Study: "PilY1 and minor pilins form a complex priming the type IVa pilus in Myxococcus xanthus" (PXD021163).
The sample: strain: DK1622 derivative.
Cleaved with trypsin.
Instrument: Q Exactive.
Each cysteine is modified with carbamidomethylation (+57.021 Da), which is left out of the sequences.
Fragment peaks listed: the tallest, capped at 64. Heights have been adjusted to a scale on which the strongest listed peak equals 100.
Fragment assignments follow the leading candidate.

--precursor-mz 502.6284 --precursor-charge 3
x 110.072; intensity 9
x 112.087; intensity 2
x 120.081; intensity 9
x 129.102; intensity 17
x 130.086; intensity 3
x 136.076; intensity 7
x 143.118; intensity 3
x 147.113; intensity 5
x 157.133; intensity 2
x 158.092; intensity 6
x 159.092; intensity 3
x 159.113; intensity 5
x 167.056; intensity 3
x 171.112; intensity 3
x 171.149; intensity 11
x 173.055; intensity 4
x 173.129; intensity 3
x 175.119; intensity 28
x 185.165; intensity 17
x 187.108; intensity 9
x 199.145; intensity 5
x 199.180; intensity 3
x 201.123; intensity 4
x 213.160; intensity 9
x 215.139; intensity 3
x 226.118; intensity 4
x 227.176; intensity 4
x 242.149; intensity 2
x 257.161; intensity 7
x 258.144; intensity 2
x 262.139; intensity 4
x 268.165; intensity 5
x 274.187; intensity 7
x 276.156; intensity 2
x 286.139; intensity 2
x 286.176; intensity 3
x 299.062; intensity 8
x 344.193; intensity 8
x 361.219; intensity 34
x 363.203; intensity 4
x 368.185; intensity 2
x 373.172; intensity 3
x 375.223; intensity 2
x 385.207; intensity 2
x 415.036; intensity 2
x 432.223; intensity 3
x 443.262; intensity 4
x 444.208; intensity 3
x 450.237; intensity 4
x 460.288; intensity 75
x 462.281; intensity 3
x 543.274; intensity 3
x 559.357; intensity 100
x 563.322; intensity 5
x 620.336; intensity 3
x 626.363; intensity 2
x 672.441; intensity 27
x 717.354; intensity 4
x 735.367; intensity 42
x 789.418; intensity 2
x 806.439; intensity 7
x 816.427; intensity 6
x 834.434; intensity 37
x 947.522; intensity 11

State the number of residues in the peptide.
It contains 14 residues.

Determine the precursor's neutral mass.
With 1.00728 as the proton mass, (m/z − 1.00728) × 3 = 1504.863 Da.

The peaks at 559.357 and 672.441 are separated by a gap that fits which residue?
Gap of 113.084 observed, consistent with residue mass 113.084 for leucine or isoleucine (L/I).

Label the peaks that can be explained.
mz,ion
175.119,y1
274.187,y2
361.219,y3
460.288,y4
559.357,y5
672.441,y6
363.203,b3
450.237,b4
563.322,b5
620.336,b6
735.367,b7
368.185,b7++
834.434,b8
947.522,b9
158.092,y1-NH3
257.161,y2-NH3
344.193,y3-NH3
443.262,y4-NH3
432.223,b4-H2O
717.354,b7-H2O
816.427,b8-H2O
806.439,a8
143.118,internal IG-CO
159.113,internal VS-CO
171.112,internal IG
171.149,internal VV-CO
173.055,internal GD
173.129,internal SI-CO
185.165,internal VI-CO
187.108,internal VS
199.145,internal VV
201.123,internal SI
213.160,internal VI
258.144,internal SIG
268.165,internal VVS-H2O
286.139,internal IGD
286.176,internal VVS
373.172,internal SIGD
385.207,internal IGDV
112.087,R-NH3 immonium
136.076,Y immonium

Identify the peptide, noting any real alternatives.
KYASIGDVIVVSVR - near certain, 99%

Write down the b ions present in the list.
b3, b4, b5, b6, b7, b8 and b9.

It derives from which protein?
Large ribosomal subunit protein uL14 (rplN, Q1D765), residues 31 to 44.

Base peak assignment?
m/z 559.357 is assigned as y5, that is, the last 5 residues (VVSVR), charge 1+.

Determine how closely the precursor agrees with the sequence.
The calculated value is m/z 502.6277, and the resulting error is +1.4 ppm.